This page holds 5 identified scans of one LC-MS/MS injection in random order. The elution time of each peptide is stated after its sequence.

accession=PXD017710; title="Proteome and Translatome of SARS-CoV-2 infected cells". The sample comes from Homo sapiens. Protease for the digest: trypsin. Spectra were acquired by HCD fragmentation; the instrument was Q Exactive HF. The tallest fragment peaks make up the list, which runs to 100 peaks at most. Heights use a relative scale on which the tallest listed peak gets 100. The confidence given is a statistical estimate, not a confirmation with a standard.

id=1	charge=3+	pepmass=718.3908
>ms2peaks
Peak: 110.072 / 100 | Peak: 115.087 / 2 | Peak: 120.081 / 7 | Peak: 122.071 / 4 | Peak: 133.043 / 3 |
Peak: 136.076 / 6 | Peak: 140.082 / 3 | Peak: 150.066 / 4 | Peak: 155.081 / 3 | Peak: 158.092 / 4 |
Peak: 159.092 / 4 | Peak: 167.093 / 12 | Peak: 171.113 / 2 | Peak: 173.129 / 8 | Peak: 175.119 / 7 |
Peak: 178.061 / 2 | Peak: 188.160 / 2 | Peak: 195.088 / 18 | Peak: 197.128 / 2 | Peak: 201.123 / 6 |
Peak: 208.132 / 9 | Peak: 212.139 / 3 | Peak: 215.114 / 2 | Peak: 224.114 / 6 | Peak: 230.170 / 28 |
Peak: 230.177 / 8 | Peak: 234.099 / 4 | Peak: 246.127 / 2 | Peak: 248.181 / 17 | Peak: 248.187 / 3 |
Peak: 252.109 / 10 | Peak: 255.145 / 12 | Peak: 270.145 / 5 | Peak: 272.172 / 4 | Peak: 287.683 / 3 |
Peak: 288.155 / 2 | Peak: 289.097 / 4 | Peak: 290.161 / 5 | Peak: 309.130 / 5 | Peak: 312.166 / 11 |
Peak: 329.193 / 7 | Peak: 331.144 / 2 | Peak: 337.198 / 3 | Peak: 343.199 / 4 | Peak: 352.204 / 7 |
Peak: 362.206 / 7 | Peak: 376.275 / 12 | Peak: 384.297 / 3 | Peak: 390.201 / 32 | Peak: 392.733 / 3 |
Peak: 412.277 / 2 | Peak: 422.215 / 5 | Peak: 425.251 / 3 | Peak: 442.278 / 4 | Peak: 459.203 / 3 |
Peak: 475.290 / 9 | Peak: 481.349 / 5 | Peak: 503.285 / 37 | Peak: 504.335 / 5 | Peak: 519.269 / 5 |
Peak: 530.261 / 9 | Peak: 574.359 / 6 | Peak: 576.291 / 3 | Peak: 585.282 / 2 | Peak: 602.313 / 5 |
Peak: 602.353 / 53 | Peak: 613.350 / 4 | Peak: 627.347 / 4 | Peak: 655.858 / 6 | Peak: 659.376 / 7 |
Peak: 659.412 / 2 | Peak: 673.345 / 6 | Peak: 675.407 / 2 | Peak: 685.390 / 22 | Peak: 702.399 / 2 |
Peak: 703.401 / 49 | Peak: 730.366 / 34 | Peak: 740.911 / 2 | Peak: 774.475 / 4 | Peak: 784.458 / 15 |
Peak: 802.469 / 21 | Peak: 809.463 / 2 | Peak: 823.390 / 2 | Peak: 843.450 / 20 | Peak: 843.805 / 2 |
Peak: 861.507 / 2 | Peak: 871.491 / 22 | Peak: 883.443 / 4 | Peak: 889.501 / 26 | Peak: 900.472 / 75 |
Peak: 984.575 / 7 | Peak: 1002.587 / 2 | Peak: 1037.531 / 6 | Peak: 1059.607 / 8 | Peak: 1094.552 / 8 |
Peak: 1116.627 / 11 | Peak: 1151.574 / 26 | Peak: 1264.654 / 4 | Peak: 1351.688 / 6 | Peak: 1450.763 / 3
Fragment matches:
- 175.119: y1
- 272.172: y2
- 329.193: y3
- 442.278: y4
- 602.313: y5
- 673.345: y6
- 730.366: y7
- 843.450: y8
- 900.472: y9
- 1037.531: y10
- 519.269: y10++
- 1094.552: y11
- 1151.574: y12
- 576.291: y12++
- 1264.654: y13
- 1351.688: y14
- 1450.763: y15
- 390.201: b1
- 503.285: b2
- 602.353: b3
- 703.401: b4
- 802.469: b5
- 889.501: b6
- 1002.587: b7
- 1059.607: b8
- 1116.627: b9
- 627.347: b10++
- 655.858: b11++
- 740.911: b13++
- 158.092: y1-NH3
- 255.145: y2-NH3
- 312.166: y3-NH3
- 425.251: y4-NH3
- 585.282: y5-NH3
- 883.443: y9-NH3
- 685.390: b4-H2O
- 784.458: b5-H2O
- 871.491: b6-H2O
- 984.575: b7-H2O
- 362.206: a1
- 475.290: a2
- 574.359: a3
- 675.407: a4
- 774.475: a5
- 861.507: a6
- 155.081: int GP
- 167.093: int GH-CO
- 171.113: int IG
- 173.129: int VT-CO
- 195.088: int GH
- 201.123: int VT
- 252.109: int GGH
- 270.145: int TVS-H2O
- 288.155: int TVS
- 289.097: int GAC[Carbamidomethyl]
- 309.130: int GGHG
- 331.144: int C[Carbamidomethyl]LG
- 110.072: imm H
- 133.043: imm C(cam)
- 230.170: tag ion
Best hit: [TMT6plex]-C[Carbamidomethyl]LVTVSIGGHGLGAC[Carbamidomethyl]LGPR - confident, 99%
RT (min): 89.5

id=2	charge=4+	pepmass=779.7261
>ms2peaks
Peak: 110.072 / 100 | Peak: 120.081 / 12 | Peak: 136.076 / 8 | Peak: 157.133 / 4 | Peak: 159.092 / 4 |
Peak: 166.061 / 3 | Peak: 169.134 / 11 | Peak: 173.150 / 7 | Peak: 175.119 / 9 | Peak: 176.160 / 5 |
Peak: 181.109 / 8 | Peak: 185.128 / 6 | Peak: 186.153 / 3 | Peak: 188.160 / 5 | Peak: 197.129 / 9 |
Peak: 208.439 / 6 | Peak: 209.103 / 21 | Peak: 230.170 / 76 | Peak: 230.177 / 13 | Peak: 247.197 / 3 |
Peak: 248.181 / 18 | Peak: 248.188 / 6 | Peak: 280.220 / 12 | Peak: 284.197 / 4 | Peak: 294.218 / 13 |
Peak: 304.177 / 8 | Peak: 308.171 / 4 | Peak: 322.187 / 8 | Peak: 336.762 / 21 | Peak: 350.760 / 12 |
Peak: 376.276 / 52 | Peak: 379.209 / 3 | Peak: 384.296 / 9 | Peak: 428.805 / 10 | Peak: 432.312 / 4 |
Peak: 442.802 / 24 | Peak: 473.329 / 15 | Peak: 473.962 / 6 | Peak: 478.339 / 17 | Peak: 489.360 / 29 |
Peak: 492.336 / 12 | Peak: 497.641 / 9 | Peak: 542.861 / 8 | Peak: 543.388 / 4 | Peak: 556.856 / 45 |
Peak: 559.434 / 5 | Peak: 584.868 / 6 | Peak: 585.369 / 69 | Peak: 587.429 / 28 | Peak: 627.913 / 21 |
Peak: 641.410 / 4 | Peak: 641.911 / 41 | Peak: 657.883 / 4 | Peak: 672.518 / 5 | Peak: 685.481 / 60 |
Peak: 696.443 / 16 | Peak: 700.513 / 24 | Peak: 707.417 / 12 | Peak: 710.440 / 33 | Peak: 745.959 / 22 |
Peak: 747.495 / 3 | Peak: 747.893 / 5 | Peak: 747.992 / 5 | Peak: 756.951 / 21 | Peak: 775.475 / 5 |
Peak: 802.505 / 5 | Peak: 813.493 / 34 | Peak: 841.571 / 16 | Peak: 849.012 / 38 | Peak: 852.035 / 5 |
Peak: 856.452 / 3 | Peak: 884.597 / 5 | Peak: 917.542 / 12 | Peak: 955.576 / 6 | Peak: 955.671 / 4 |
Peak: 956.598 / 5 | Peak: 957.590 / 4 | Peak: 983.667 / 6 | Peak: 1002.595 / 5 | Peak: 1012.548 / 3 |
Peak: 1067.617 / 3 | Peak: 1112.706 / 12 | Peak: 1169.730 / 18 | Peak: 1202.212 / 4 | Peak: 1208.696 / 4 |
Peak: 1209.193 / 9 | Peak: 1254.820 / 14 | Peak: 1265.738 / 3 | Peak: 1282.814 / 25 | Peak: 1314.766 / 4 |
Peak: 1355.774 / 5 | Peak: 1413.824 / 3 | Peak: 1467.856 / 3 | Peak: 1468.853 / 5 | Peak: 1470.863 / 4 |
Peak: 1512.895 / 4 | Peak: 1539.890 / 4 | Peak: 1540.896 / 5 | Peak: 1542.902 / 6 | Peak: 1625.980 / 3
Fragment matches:
- 376.276: y1
- 489.360: y2
- 685.481: y4
- 841.571: y6
- 956.598: y7
- 1314.766: y10
- 657.883: y10++
- 1413.824: y11
- 707.417: y11++
- 1512.895: y12
- 756.951: y12++
- 1625.980: y13
- 813.493: y13++
- 849.012: y14++
- 917.542: y15++
- 1208.696: y21++
- 587.429: b1
- 294.218: b1++
- 700.513: b2
- 350.760: b2++
- 884.597: b4
- 442.802: b4++
- 983.667: b5
- 492.336: b5++
- 1112.706: b6
- 556.856: b6++
- 1169.730: b7
- 585.369: b7++
- 1282.814: b8
- 641.911: b8++
- 710.440: b9++
- 473.962: b9+++
- 745.959: b10++
- 497.641: b10+++
- 802.505: b11++
- 852.035: b12++
- 1002.595: b15++
- 559.434: a1
- 672.518: a2
- 955.671: a5
- 1254.820: a8
- 775.475: precursor-NH3++++
- 157.133: int AI-CO
- 169.134: int VP-CO
- 181.109: int HA-CO
- 185.128: int AI
- 197.129: int VP
- 209.103: int HA
- 284.197: int AIV
- 308.171: int GLH
- 322.187: int LHA
- 379.209: int GLHA
- 110.072: imm H
- 230.170: tag ion
- 1209.193: y21++ isotope
Best hit: [TMT6plex]-K[TMT6plex]LPSVEGLHAIVVSDRDGVPVIK[TMT6plex] - confident, 99%
RT (min): 102.1

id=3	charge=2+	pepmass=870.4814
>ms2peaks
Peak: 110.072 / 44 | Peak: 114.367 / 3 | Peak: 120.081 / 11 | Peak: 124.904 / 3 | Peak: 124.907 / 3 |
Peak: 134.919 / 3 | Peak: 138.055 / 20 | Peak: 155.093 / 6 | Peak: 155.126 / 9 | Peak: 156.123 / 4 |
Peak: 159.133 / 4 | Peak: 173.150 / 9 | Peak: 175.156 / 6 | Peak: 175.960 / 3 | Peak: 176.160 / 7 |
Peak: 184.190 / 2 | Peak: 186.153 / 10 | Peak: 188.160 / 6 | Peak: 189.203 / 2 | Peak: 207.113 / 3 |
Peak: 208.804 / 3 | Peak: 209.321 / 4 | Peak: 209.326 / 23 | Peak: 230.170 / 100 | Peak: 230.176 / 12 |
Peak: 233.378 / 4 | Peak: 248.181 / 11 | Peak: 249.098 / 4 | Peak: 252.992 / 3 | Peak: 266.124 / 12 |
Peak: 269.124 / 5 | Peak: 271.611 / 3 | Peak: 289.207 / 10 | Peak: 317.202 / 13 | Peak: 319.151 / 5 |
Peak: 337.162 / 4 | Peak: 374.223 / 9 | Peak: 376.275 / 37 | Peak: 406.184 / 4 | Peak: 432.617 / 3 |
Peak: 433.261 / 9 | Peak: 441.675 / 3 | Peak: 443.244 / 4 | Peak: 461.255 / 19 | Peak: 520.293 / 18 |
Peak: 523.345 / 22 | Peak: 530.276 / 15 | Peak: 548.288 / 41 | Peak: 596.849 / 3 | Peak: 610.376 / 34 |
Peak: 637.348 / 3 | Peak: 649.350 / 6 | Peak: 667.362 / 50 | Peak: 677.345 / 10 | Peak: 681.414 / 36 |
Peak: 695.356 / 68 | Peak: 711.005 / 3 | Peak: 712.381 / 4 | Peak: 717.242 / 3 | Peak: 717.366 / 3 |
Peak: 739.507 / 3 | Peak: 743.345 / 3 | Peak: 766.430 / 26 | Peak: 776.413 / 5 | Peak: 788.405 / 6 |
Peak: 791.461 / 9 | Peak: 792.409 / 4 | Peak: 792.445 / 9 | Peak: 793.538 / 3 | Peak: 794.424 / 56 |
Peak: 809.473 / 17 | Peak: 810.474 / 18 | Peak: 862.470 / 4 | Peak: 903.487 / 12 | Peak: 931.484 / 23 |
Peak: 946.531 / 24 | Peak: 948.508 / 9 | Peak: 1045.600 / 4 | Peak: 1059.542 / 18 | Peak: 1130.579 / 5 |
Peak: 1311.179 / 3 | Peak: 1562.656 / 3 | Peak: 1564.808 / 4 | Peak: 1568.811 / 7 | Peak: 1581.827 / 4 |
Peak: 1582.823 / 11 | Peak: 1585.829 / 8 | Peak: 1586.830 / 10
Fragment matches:
- 376.275: y1
- 523.345: y2
- 610.376: y3
- 681.414: y4
- 809.473: y5
- 946.531: y6
- 1045.600: y7
- 712.381: y11++
- 317.202: b1
- 374.223: b2
- 461.255: b3
- 548.288: b4
- 695.356: b5
- 794.424: b6
- 931.484: b7
- 1059.542: b8
- 530.276: b8++
- 1130.579: b9
- 791.461: y5-H2O
- 792.445: y5-NH3
- 443.244: b3-H2O
- 677.345: b5-H2O
- 776.413: b6-H2O
- 289.207: a1
- 433.261: a3
- 520.293: a4
- 667.362: a5
- 766.430: a6
- 903.487: a7
- 266.124: int HQ
- 337.162: int HQA
- 110.072: imm H
- 120.081: imm F
- 230.170: tag ion
- 810.474: y5 isotope
Best hit: [TMT6plex]-SGSSFVHQASFK[TMT6plex] - confident, 99%
RT (min): 45.6

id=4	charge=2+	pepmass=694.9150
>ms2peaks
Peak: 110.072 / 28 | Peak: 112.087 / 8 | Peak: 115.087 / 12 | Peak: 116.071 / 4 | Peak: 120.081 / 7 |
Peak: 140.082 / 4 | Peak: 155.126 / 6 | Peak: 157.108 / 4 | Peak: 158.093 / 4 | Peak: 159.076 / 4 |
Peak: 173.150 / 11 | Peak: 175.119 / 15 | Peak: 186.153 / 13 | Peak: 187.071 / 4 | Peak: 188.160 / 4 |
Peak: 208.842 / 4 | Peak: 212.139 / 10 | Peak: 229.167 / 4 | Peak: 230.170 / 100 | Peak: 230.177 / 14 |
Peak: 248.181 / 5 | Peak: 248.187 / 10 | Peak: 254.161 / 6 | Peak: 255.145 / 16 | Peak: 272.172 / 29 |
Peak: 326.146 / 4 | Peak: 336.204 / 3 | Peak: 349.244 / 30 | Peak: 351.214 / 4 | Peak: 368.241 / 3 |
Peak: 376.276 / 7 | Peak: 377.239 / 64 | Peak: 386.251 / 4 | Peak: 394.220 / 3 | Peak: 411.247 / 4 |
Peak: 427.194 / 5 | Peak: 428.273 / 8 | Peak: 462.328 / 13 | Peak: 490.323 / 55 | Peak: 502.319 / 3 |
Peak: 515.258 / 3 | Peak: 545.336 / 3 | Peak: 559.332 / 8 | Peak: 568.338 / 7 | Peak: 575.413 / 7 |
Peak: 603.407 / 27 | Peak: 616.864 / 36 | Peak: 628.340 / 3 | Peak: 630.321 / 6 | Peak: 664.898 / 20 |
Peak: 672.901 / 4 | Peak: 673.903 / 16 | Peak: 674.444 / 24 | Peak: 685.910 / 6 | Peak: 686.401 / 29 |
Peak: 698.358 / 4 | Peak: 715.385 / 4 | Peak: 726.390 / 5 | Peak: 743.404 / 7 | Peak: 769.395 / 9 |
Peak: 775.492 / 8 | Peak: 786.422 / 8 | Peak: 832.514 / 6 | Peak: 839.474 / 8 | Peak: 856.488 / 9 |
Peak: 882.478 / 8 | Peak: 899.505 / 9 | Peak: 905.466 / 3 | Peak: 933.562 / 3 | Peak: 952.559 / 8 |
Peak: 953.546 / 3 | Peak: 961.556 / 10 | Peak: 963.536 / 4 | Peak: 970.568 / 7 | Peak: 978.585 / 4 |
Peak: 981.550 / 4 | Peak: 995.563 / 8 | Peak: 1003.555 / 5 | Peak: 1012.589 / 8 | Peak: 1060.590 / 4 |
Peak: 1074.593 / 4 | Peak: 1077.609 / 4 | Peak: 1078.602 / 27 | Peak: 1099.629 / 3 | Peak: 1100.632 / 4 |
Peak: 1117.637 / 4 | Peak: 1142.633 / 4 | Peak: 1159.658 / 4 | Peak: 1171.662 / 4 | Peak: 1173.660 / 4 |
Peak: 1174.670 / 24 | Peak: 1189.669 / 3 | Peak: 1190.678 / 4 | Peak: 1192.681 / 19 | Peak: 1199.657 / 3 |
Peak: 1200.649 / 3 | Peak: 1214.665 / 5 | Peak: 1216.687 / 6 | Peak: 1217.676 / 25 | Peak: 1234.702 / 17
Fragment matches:
- 175.119: y1
- 272.172: y2
- 428.273: y3
- 715.385: y6
- 786.422: y7
- 899.505: y8
- 1012.589: y9
- 377.239: b1
- 490.323: b2
- 603.407: b3
- 674.444: b4
- 775.492: b5
- 832.514: b6
- 961.556: b7
- 559.332: b8++
- 157.108: y1-H2O
- 158.093: y1-NH3
- 254.161: y2-H2O
- 255.145: y2-NH3
- 411.247: y3-NH3
- 698.358: y6-NH3
- 769.395: y7-NH3
- 882.478: y8-NH3
- 995.563: y9-NH3
- 1100.632: b8-NH3
- 349.244: a1
- 462.328: a2
- 575.413: a3
- 933.562: a7
- 685.910: precursor-H2O++
- 686.401: precursor-NH3++
- 159.076: int TG
- 187.071: int GE
- 112.087: imm R-NH3
- 120.081: imm F
- 230.170: tag ion
Best hit: [TMT6plex]-FLIATGERPR - confident, 99%
RT (min): 51.2

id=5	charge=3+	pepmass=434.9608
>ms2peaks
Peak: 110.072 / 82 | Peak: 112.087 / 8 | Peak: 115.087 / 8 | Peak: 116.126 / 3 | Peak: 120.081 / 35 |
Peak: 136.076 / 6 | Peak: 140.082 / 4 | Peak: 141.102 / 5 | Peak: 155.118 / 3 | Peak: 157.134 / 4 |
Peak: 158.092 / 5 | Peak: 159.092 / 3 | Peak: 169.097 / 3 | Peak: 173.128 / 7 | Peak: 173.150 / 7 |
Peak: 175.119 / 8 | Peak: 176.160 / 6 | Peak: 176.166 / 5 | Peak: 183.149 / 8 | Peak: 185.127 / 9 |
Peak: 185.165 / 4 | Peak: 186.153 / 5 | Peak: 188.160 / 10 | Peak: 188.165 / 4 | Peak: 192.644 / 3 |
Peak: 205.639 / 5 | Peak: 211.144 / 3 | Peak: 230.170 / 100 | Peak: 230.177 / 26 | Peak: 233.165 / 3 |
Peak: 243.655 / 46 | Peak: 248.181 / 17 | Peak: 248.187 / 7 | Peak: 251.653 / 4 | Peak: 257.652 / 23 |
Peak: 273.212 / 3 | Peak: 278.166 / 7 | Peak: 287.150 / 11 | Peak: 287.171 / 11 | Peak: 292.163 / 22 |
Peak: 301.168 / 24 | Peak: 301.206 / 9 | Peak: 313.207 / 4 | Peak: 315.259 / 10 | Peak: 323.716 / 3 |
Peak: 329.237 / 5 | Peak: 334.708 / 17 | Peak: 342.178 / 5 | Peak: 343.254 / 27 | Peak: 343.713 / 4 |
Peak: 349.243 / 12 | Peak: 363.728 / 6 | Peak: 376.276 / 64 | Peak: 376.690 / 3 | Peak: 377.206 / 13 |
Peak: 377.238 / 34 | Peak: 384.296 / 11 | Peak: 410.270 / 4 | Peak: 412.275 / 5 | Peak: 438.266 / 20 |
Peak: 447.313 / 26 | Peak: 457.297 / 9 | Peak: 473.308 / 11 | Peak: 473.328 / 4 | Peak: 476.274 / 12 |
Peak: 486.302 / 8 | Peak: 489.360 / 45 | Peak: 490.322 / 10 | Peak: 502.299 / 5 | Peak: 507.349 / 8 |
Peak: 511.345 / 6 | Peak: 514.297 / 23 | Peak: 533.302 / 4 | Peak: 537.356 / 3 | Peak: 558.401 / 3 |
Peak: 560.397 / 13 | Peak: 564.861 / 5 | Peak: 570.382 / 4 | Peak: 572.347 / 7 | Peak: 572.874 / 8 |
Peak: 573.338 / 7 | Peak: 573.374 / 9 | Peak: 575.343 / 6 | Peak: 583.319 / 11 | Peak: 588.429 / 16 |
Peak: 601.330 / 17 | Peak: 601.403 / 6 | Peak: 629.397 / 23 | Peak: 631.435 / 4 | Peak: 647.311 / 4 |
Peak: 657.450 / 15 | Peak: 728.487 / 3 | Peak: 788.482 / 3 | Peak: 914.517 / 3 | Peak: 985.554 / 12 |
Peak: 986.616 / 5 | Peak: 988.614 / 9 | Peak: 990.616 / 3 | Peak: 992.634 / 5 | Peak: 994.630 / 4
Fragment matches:
- 376.276: y1
- 447.313: y2
- 560.397: y3
- 657.450: y4
- 343.254: b1
- 490.322: b2
- 323.716: b3++
- 629.397: b3-NH3
- 363.728: b4-NH3++
- 315.259: a1
- 112.087: imm R-NH3
- 120.081: imm F
- 230.170: tag ion
Best hit: [TMT6plex]-LFRPLAK[TMT6plex] - confident, 98%
RT (min): 63.6